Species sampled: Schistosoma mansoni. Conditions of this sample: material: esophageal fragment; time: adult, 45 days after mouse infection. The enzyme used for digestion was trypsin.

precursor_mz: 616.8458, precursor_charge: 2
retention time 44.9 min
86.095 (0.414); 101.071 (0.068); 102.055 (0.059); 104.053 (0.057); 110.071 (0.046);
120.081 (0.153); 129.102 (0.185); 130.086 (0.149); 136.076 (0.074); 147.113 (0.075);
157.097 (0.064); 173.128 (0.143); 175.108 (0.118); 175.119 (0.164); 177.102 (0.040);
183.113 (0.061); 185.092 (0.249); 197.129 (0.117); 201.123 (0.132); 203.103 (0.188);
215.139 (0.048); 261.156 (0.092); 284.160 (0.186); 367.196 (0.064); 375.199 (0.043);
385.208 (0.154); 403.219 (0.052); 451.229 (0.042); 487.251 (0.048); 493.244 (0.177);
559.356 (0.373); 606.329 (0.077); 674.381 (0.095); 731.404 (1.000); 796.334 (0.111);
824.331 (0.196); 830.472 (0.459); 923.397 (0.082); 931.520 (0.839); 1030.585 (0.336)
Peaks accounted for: [(175.119, "y1 +R"), (559.356, "y5"), (674.381, "y6 +D"), (731.404, "y7 +G"), (830.472, "y8 +V"), (931.520, "y9 +T"), (1030.585, "y10 +V"), (203.103, "b2 +TT"), (403.219, "b4 +VT"), (185.092, "b2-H2O"), (284.160, "b3-H2O"), (385.208, "b4-H2O"), (175.108, "a2"), (129.102, "internal VG-CO"), (157.097, "internal VG"), (173.128, "internal TV-CO"), (183.113, "internal TV-H2O"), (201.123, "internal TV"), (86.095, "imm(L/I)")]
Possible identities:
1. TTVTVGDVTAIR 0.99
Modifications: none
Molecular formula: C52H93N15O19
Theoretical neutral mass: 1231.6772 Da
Precursor error: -0.1 ppm
Backbone bonds with an ion: 7 of 11
From protein: 14 kDa fatty acid-binding protein (P29498)
Observed mass: 1231.677 Da